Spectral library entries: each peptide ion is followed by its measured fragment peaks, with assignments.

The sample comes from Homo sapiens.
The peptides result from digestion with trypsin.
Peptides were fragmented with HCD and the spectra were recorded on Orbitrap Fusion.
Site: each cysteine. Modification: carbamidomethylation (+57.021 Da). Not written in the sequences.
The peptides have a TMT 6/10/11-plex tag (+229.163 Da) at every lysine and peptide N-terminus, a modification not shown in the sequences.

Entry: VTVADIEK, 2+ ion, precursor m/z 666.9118
(1245.526 : 13)
(1177.698 : 48)
(1175.691 : 50)
(1174.691 : 19)
(1158.489 : 8)
(1103.655 : 15)
(1011.423 : 19)
(1004.582 : 54) (y(7))
(975.557 : 7)
(957.554 : 18) (b(7))
(921.959 : 47)
(921.458 : 19)
(903.535 : 18) (y(6))
(885.940 : 7)
(880.384 : 20)
(860.433 : 17)
(848.944 : 44)
(828.506 : 13) (b(6))
(804.468 : 32) (y(5))
(803.439 : 8)
(794.955 : 17)
(794.703 : 19)
(794.452 : 9)
(779.335 : 13)
(733.431 : 17) (y(4))
(715.420 : 55) (b(5))
(702.409 : 7)
(658.409 : 13) (precursor-18^2 isotope)
(657.911 : 12) (precursor-18^2)
(654.874 : 34)
(645.867 : 25)
(644.897 : 10)
(618.403 : 46) (y(3))
(611.358 : 25)
(602.350 : 10)
(600.394 : 14) (b(4))
(589.346 : 7)
(587.429 : 19)
(579.218 : 8)
(560.833 : 21)
(546.836 : 8)
(529.355 : 18) (b(3))
(505.318 : 17) (y(2))
(495.314 : 20)
(481.315 : 19)
(473.328 : 23)
(430.284 : 21) (b(2))
(429.304 : 8)
(421.778 : 18)
(407.781 : 7)
(378.262 : 9)
(376.276 : 41) (y(1))
(329.238 : 37) (b(1))
(304.161 : 82)
(301.244 : 20) (a(1))
(294.217 : 15)
(280.220 : 24)
(248.181 : 23)
(230.170 : 100) (intact tag)
(229.167 : 7)
(175.119 : 26)
(173.462 : 28)
(173.452 : 10)
(110.071 : 15)
Certainty: 99%

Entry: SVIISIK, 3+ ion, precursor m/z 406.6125
(729.471 : 5) (b(5))
(711.461 : 9) (b(5)-18)
(689.477 : 4) (y(4))
(642.439 : 15) (b(4))
(614.444 : 3) (a(4))
(586.375 : 1)
(576.392 : 59) (y(3))
(575.389 : 3)
(558.381 : 3) (y(3)-18)
(529.355 : 100) (b(3))
(528.351 : 4)
(501.360 : 14) (a(3))
(489.360 : 26) (y(2))
(485.365 : 1)
(416.270 : 69) (b(2))
(415.287 : 2)
(415.265 : 1)
(398.260 : 4) (b(2)-18)
(388.276 : 15) (a(2))
(386.260 : 1)
(376.275 : 77) (y(1))
(375.273 : 3)
(359.248 : 1) (y(1)-17)
(331.253 : 2)
(317.202 : 16) (b(1))
(289.207 : 2) (a(1))
(248.181 : 1)
(245.184 : 1) (y(2)^2)
(230.170 : 13) (intact tag)
(201.123 : 3) (int IS)
(183.113 : 2) (int IS-18)
(176.160 : 1)
(173.457 : 4)
(173.128 : 17) (int IS-28)
Certainty: 85%
Other possibilities: SVLISLK (10%)

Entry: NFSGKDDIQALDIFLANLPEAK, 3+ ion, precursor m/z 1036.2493
(1647.881 : 41)
(1576.792 : 6)
(1557.768 : 5)
(1545.835 : 6)
(1475.306 : 4)
(1463.786 : 6) (b(9))
(1444.731 : 6)
(1443.724 : 6)
(1296.661 : 16)
(1270.766 : 20)
(1269.761 : 10)
(1248.212 : 8)
(1231.725 : 12) (y(9))
(1222.652 : 6) (b(7))
(1218.170 : 11) (b(18)^2 isotope)
(1217.675 : 5) (b(18)^2)
(1183.578 : 86)
(1170.148 : 7)
(1161.130 : 12) (b(17)^2)
(1104.108 : 12) (b(16)^2)
(1084.656 : 13) (y(8))
(1068.590 : 16) (b(15)^2)
(1030.913 : 7)
(1012.049 : 39) (b(14)^2)
(1003.622 : 5)
(998.049 : 8)
(976.568 : 5)
(971.573 : 28) (y(7))
(938.516 : 40) (b(13)^2)
(932.571 : 5)
(924.516 : 5)
(902.403 : 11)
(900.535 : 22) (y(6))
(881.973 : 100) (b(12)^2)
(881.471 : 7)
(832.477 : 88)
(832.142 : 14)
(824.961 : 21) (b(11)^2 isotope)
(824.462 : 17) (b(11)^2)
(800.482 : 5)
(786.494 : 13) (y(5))
(767.917 : 22) (b(10)^2)
(758.337 : 11)
(732.399 : 16) (b(9)^2)
(696.940 : 5)
(673.409 : 100) (y(4))
(668.370 : 5) (b(8)^2)
(611.827 : 28) (b(7)^2)
(576.356 : 13) (y(3))
(573.303 : 6)
(554.313 : 7) (b(6)^2)
(544.292 : 7)
(505.318 : 6)
(460.220 : 11)
(447.312 : 16) (y(2))
(413.256 : 6)
(376.276 : 21) (y(1))
(313.150 : 10)
(300.170 : 12)
(295.140 : 5)
(272.176 : 6)
(230.170 : 20) (intact tag)
(173.464 : 6)
(173.455 : 13)
Certainty: 99%

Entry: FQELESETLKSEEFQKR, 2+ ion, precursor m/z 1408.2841
(1940.092 : 10) (y(12))
(1929.526 : 3)
(1880.014 : 5) (b(12))
(1724.010 : 9) (y(10))
(1663.941 : 7) (b(10))
(1622.958 : 5) (y(9))
(1509.876 : 9) (y(8))
(1504.850 : 4)
(1399.765 : 100) (precursor-17^2)
(1399.272 : 38) (precursor-18^2)
(1398.761 : 5)
(1390.759 : 7)
(1386.262 : 9)
(1385.774 : 4)
(1378.257 : 16)
(1377.747 : 3)
(1329.715 : 16)
(1329.214 : 7)
(1321.217 : 15) (b(16)^2)
(1320.714 : 6)
(1307.697 : 7)
(1307.225 : 3)
(1306.674 : 6) (b(9))
(1293.694 : 5)
(1288.653 : 3) (b(9)-18)
(1285.687 : 3)
(1220.661 : 6)
(1215.688 : 7)
(1211.642 : 3) (y(16)-17^2)
(1193.591 : 7) (b(8))
(1152.619 : 20) (y(7))
(1102.760 : 3)
(1092.536 : 11) (b(7))
(1091.616 : 8) (y(14)^2)
(1065.588 : 4) (y(6))
(1035.066 : 6) (y(13)^2)
(970.545 : 12) (y(12)^2)
(963.501 : 8) (b(6))
(936.547 : 15) (y(5))
(876.466 : 20) (b(5))
(862.509 : 7) (y(10)^2)
(848.470 : 7) (a(5))
(807.503 : 16) (y(4))
(747.423 : 11) (b(4))
(660.433 : 4) (y(3))
(634.340 : 22) (b(3))
(606.343 : 6) (a(3))
(532.377 : 3) (y(2))
(505.297 : 13) (b(2))
(477.303 : 3) (a(2))
(404.917 : 3)
(377.238 : 10) (b(1))
(349.243 : 5) (a(1))
(230.170 : 28) (intact tag)
(175.119 : 11) (y(1))
(173.465 : 5)
(173.456 : 25)
(156.586 : 5)
(156.538 : 9)
(156.530 : 23)
(156.483 : 7)
(156.474 : 21)
(156.123 : 3)
(155.529 : 4)
Certainty: 99%

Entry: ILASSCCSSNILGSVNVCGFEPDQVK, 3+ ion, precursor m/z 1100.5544
(1764.882 : 4) (y(14))
(1680.827 : 3)
(1593.805 : 6) (b(13) isotope)
(1592.801 : 4) (b(13))
(1535.778 : 20) (b(12))
(1521.757 : 19) (y(11))
(1422.694 : 25) (b(11))
(1407.715 : 9) (y(10))
(1394.700 : 4) (a(11))
(1309.619 : 55) (b(10))
(1308.646 : 40) (y(9))
(1291.609 : 9) (b(10)-18)
(1281.616 : 4) (a(10))
(1195.562 : 11) (b(9))
(1177.554 : 6) (b(9)-18)
(1148.615 : 29) (y(8))
(1108.534 : 9) (b(8))
(1091.600 : 9) (y(7))
(1068.620 : 5)
(1021.502 : 14) (b(7))
(996.509 : 4)
(993.510 : 4) (a(7))
(944.525 : 23) (y(6))
(930.492 : 5)
(926.512 : 6) (y(6)-18)
(861.472 : 17) (b(6))
(833.479 : 4) (a(6))
(815.484 : 100) (y(5))
(718.429 : 5) (y(4))
(711.850 : 49)
(701.442 : 11) (b(5))
(646.304 : 3)
(614.408 : 11) (b(4))
(603.403 : 26) (y(3))
(589.282 : 4)
(586.375 : 8) (y(3)-17)
(527.376 : 12) (b(3))
(511.254 : 4)
(509.266 : 8)
(500.261 : 4)
(494.170 : 6) (int CGFE)
(475.344 : 12) (y(2))
(465.750 : 5)
(457.240 : 5)
(456.338 : 12) (b(2))
(440.214 : 3) (int PDQV)
(422.233 : 5)
(420.245 : 6)
(408.246 : 4) (y(5)^2)
(376.276 : 32) (y(1))
(365.127 : 7) (int CGF)
(343.254 : 8) (b(1))
(341.146 : 6) (int PDQ)
(248.180 : 4)
(230.170 : 12) (intact tag)
(214.119 : 7) (int VN)
(173.461 : 7)
(149.567 : 3)
(149.560 : 6)
(149.554 : 6)
(149.547 : 12)
(149.540 : 5)
(149.533 : 3)
(133.043 : 6) (imm. C(cam))
Certainty: 99%

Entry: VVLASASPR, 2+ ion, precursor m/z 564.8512
(974.578 : 43)
(971.569 : 100)
(970.569 : 50)
(953.546 : 5)
(899.531 : 20)
(895.519 : 7)
(857.531 : 45) (b(7))
(839.520 : 10) (b(7)-18)
(829.533 : 4) (a(7))
(819.453 : 4)
(800.464 : 74) (y(8))
(771.502 : 8)
(770.480 : 23)
(768.965 : 36)
(768.467 : 21)
(767.465 : 8)
(752.487 : 10) (b(6)-18)
(732.949 : 6)
(717.416 : 6)
(701.395 : 33) (y(7))
(699.461 : 22) (b(5))
(697.425 : 5)
(691.402 : 7)
(681.449 : 7) (b(5)-18)
(668.394 : 19)
(640.886 : 7)
(618.346 : 5)
(612.429 : 22) (b(4))
(611.368 : 7)
(588.311 : 20) (y(6))
(560.361 : 32)
(559.355 : 6)
(555.846 : 21) (precursor-18^2)
(554.353 : 9)
(549.846 : 17)
(543.840 : 7)
(541.392 : 24) (b(3))
(517.275 : 8) (y(5))
(505.316 : 4)
(505.266 : 4)
(473.328 : 11)
(463.307 : 9)
(428.307 : 26) (b(2))
(400.311 : 4) (a(2))
(376.275 : 16)
(342.177 : 10) (y(3)-17)
(341.228 : 4)
(334.700 : 6)
(329.238 : 46) (b(1))
(301.243 : 30) (a(1))
(280.683 : 7)
(272.172 : 10) (y(2))
(255.145 : 55) (y(2)-17)
(248.181 : 11)
(230.170 : 62) (intact tag)
(188.160 : 5)
(176.160 : 4)
(175.119 : 14) (y(1))
(173.464 : 5)
(173.454 : 8)
(158.093 : 4) (y(1)-17)
(140.082 : 4)
(112.087 : 4) (imm. R-17)
(110.071 : 6)
Certainty: 99%